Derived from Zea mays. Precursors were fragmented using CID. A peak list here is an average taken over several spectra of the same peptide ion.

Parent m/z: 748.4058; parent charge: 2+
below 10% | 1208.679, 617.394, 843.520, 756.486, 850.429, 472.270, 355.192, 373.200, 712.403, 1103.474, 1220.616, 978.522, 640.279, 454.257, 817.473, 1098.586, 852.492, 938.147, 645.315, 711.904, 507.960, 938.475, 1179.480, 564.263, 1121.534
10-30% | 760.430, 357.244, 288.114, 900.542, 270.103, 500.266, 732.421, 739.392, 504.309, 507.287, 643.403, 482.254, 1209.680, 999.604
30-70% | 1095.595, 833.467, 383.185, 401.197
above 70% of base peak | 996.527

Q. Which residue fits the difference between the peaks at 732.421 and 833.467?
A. It works out to 101.046, which fits threonine (T) (residue mass 101.048).

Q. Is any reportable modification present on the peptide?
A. No, none.

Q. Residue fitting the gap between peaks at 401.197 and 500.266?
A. The spacing comes out at 99.069. That corresponds to valine (V), residue mass 99.068.

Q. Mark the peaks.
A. b3-H2O at 270.10; b3 at 288.11; y3 at 357.24; a4 at 373.20; b4-H2O at 383.19; b4 at 401.20; a5 at 472.27; b5-H2O at 482.25; b5 at 500.27; y4 at 504.31; y5 at 617.39; b6-H2O at 645.32; y6 at 732.42; p-H2O++ at 739.39; y7 at 833.47; y8-H2O at 978.52; y8 at 996.53; y9 at 1095.60; b10-H2O at 1121.53; y10 at 1208.68; y10 13C at 1209.68

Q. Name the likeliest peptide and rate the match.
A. DATLVYTDLFPIK
Estimated confidence: 99%

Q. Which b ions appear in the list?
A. b3, b4 and b5.

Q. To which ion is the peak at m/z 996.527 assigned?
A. Ion y8 is the peak at m/z 996.527: the last 8 residues (YTDLFPIK), charge 1+.

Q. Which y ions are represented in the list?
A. y3, y4, y5, y6, y7, y8, y9 and y10.